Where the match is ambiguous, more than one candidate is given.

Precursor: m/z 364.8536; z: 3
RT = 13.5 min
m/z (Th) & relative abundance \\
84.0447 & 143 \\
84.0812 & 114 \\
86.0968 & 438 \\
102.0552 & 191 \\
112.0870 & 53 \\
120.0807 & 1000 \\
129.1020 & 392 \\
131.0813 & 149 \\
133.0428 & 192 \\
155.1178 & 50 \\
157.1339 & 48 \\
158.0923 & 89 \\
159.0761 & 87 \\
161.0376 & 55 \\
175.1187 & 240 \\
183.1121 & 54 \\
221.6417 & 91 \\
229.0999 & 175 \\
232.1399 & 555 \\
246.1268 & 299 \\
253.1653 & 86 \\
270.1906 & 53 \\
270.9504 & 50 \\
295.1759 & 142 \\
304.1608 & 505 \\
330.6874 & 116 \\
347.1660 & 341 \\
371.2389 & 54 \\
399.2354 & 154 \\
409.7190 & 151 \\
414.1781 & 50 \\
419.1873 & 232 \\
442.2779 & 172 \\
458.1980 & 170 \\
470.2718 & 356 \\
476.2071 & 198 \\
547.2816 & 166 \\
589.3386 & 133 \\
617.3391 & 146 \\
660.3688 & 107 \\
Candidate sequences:
- IREAFEDGR (confidence 99%)
Molecular formula: C46H73N15O16; Calculated monoisotopic mass: 1091.5360 Da; Precursor error: +2.7 ppm; Share of listed intensity explained: 57%; Protein match: Translation initiation factor 5A-like N-terminal domain-containing protein (ASPBRDRAFT_29489, A0A1L9ULJ6); Residues: 503-511; Order not shown by the fragments: I1-R2
Annotation: 120.0807 -> Imm-F; 232.1399 -> y2; 86.0968 -> Imm-L/I; 470.2718 -> b4; 347.1660 -> y3; 175.1187 -> y1; 476.2071 -> y4; 102.0552 -> Imm-E; 442.2779 -> a4; 458.1980 -> y4-H2O; 399.2354 -> b3; 617.3391 -> b5; 84.0447 -> Imm-E-H2O; 158.0923 -> y1-NH3; 253.1653 -> b2-NH3; 371.2389 -> a3; 112.0870 -> Imm-R-NH3; 270.1906 -> b2

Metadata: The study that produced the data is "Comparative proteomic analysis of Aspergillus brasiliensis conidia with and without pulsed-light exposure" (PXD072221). The sample was sourced from Aspergillus brasiliensis CBS 101740. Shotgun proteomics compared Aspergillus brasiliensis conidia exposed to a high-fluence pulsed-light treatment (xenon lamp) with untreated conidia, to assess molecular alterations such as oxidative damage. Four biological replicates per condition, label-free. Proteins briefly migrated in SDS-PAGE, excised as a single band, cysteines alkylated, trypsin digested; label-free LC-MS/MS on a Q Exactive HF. Sample conditions: strain: CBS 101740; material: conidia; treatment: untreated control; dose: 0 J/cm2. Protein cleavage by trypsin. Instrument = Q Exactive HF.